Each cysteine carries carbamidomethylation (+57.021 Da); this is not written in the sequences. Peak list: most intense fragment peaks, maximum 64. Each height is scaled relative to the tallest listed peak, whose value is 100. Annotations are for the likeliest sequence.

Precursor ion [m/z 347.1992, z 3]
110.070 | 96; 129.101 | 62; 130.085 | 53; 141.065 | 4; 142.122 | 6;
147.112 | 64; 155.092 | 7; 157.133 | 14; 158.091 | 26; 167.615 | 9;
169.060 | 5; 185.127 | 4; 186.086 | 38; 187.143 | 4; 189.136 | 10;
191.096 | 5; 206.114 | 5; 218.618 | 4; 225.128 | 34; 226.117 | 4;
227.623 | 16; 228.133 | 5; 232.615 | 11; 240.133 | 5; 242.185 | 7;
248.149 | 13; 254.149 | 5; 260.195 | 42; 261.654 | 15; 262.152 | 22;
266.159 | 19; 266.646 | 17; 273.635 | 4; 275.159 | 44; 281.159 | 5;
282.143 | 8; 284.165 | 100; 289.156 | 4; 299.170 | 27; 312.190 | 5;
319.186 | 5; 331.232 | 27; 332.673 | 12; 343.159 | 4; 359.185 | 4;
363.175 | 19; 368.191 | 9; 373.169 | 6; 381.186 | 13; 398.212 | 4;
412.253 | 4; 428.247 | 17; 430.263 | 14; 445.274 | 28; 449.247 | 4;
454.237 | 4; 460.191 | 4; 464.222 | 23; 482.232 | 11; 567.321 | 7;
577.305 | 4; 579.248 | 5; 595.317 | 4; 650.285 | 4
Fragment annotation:
mz,ion
110.070,immonium H
147.112,y1
129.101,y1-H2O
130.085,y1-NH3
260.195,y2
186.086,internal NA
445.274,y4
299.170,internal LNA
331.232,y3
158.091,internal NA-CO
464.222,b4-H2O
363.175,b3-H2O
266.159,b2
428.247,y4-NH3
157.133,internal AL-CO
381.186,b3
248.149,b2-H2O
232.615,b4-H2O^2
482.232,b4
567.321,a5
242.185,y2-H2O
228.133,internal LN
191.096,b3^2
412.253,internal LNAL
577.305,b5-H2O
289.156,b5-H2O^2
454.237,a4
595.317,b5
185.127,internal AL
ID: HKDTLNALK
ID confidence: 99%
Elemental formula: C45H78N14O14
Bond coverage: 7 of 8
From protein: ATP synthase subunit alpha (atpA, A5FL34)
Stretches of unproven order: H1-K2

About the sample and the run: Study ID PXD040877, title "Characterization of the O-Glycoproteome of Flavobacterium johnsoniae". Sample from Flavobacterium johnsoniae UW101. Sample details: strain: UW101; material: soluble fraction; extract: SDS-PAGE gel bands, trypsin digest. The proteins had been digested by trypsin. Acquired on Orbitrap Fusion Lumos.